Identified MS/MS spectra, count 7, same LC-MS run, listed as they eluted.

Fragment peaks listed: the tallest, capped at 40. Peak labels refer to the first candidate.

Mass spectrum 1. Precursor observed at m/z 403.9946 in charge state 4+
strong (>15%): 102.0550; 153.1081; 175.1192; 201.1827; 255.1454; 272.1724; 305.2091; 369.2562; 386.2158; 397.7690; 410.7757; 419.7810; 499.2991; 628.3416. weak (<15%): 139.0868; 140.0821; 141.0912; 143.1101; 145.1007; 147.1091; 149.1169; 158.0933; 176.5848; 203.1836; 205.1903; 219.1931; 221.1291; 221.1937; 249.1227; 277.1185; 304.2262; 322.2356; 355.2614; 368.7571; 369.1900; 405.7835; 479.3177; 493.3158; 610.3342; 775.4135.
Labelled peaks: 175.12 y1 | 272.17 y2 | 386.22 y3 | 499.30 y4 | 628.34 y5 | 775.41 y6 | 369.26 b1++ | 419.78 b2++ | 493.32 b3++ | 158.09 y1-NH3 | 255.15 y2-NH3 | 369.19 y3-NH3 | 610.33 y5-H2O | 410.78 b2-H2O++ | 221.13 internal TF-CO | 249.12 internal TF | 277.12 internal FE | 102.06 imm(E)
Interpretation: [iTRAQ8plex]-K[iTRAQ8plex]TFEINPR
Probability correct: 99%
Mass error: -4.0 ppm | Bond coverage: 7 of 7 | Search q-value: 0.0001 | Order taken from the database: none

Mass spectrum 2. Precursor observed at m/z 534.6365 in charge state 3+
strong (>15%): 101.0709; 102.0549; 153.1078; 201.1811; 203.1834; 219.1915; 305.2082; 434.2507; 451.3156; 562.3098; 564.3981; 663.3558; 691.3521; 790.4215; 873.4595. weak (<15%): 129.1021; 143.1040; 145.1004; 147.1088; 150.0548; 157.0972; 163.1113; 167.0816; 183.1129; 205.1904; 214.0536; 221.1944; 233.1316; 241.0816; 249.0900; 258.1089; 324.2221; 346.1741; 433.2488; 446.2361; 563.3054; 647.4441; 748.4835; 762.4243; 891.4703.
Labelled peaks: 451.32 y1 | 564.40 y2 | 434.25 b1 | 562.31 b2 | 691.35 b3 | 790.42 b4 | 891.47 b5 | 748.48 y4-CH4SO | 873.46 b5-H2O | 663.36 a3 | 762.42 a4 | 249.09 internal TM[Oxidation] | 258.11 internal QE | 101.07 imm(Q) | 102.05 imm(E) | 305.21 cleaved tag
Interpretation: [iTRAQ8plex]-EQEVTM[Oxidation]LK[iTRAQ8plex]
Probability correct: 99%
Mass error: -4.9 ppm | Bond coverage: 7 of 7 | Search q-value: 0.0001 | Order taken from the database: none

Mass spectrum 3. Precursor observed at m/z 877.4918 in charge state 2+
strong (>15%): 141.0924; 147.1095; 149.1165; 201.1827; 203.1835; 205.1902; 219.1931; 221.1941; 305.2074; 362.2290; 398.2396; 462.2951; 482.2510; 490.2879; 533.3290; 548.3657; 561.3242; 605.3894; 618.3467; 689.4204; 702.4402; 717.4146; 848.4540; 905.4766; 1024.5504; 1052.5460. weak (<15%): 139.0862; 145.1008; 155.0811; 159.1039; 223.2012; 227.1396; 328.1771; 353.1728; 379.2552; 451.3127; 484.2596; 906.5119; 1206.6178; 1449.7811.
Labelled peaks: 451.31 y1 | 548.37 y2 | 605.39 y3 | 702.44 y4 | 362.23 b1 | 490.29 b2 | 561.32 b3 | 618.35 b4 | 717.41 b5 | 848.45 b6 | 905.48 b7 | 1052.55 b8 | 1206.62 b10 | 462.30 a2 | 533.33 a3 | 689.42 a5 | 1024.55 a8 | 155.08 internal PG
Interpretation: [iTRAQ8plex]-GQAGVMGFPGPK[iTRAQ8plex]
Probability correct: 99%
Mass error: -6.6 ppm | Bond coverage: 11 of 11 | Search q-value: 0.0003 | Order taken from the database: none

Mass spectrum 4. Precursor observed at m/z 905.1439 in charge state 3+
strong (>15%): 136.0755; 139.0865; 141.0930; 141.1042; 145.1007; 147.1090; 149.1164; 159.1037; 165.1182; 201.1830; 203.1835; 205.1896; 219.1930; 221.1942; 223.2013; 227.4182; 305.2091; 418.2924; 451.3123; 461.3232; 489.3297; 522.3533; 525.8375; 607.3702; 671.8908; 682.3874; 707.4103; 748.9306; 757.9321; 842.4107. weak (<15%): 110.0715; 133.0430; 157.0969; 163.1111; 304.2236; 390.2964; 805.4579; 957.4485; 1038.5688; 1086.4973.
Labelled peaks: 451.31 y1 | 522.35 y2 | 682.39 y3 | 842.41 y4 | 957.45 y5 | 1086.50 y6 | 418.29 b1 | 489.33 b2 | 461.32 b3++ | 525.84 b4++ | 607.37 b5++ | 671.89 b6++ | 707.41 b7++ | 757.93 b8++ | 748.93 b8-H2O++ | 805.46 b9-H2O++ | 390.30 a1 | 133.04 imm(C(cam)) | 136.08 imm(Y) | 305.21 cleaved tag
Interpretation: [iTRAQ8plex]-LAK[iTRAQ8plex]EYEATLEDC[Carbamidomethyl]C[Carbamidomethyl]AK[iTRAQ8plex]
Probability correct: 99%
Mass error: -4.9 ppm | Bond coverage: 14 of 14 | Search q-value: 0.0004 | Order taken from the database: none

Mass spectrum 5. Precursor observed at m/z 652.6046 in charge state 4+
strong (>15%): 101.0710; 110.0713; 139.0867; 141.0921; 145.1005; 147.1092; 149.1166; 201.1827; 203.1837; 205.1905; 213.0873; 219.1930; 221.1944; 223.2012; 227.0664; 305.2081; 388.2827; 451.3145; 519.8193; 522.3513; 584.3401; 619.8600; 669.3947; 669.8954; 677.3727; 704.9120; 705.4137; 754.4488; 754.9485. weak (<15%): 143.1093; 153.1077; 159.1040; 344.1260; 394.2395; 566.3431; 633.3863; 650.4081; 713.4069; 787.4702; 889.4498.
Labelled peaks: 451.31 y1 | 566.34 y2 | 713.41 y3 | 677.37 b3 | 889.45 b5 | 227.07 b2-H2O | 305.21 cleaved tag
Interpretation: [Acetyl]-SDK[iTRAQ8plex]PDMAEIEK[iTRAQ8plex]FDK[iTRAQ8plex]
Probability correct: 90%
Mass error: -5.2 ppm | Bond coverage: 5 of 13 | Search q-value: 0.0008 | Order taken from the database: S1-K3, P4-D5, M6-K11

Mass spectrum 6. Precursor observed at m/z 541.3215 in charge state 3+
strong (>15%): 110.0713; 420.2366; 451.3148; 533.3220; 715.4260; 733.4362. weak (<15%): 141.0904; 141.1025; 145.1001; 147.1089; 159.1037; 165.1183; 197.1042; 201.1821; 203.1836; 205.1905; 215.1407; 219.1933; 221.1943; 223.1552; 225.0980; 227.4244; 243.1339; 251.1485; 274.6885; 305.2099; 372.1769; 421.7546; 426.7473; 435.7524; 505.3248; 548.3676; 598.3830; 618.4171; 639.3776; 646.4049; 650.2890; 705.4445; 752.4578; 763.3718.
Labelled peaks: 451.31 y1 | 639.38 y3 | 752.46 y4 | 420.24 b1 | 533.32 b2 | 646.40 b3 | 733.44 b4 | 435.75 b5++ | 715.43 b4-H2O | 426.75 b5-H2O++ | 505.32 a2 | 618.42 a3 | 705.44 a4 | 197.10 internal SH-CO | 223.16 internal HL-CO | 225.10 internal SH | 251.15 internal HL | 110.07 imm(H) | 305.21 cleaved tag
Interpretation: [iTRAQ8plex]-DILSHLGMK[iTRAQ8plex]
Probability correct: 99%
Mass error: -3.4 ppm | Bond coverage: 7 of 8 | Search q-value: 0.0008 | Order taken from the database: G7-M8

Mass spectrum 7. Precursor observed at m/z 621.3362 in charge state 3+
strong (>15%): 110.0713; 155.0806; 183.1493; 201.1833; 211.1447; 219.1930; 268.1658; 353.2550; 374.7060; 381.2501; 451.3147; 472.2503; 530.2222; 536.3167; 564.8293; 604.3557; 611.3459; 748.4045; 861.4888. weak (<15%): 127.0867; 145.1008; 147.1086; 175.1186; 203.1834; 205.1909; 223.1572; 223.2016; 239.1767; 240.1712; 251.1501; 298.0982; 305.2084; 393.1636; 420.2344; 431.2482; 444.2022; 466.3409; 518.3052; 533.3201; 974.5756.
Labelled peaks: 175.12 y1 | 472.25 y4 | 420.23 b1 | 533.32 b2 | 604.36 b3 | 444.20 y8-NH3++ | 305.21 cleaved tag
Interpretation: [iTRAQ8plex]-DLAIQLGM[Oxidation]LDPAER
Probability correct: 90%
Mass error: -2.9 ppm | Bond coverage: 5 of 13 | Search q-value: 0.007 | Order taken from the database: I4-D10, P11-E13

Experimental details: organism=Capra hircus. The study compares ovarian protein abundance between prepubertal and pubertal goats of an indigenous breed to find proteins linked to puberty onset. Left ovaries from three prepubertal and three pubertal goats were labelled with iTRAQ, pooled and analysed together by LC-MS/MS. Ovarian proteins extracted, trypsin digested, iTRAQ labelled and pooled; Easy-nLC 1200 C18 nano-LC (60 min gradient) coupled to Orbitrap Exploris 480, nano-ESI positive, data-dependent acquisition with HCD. Sample conditions: strain: Anhui white goat; material: ovary; itraq mix: prepubertal and pubertal ovaries. Proteins were proteolysed with trypsin.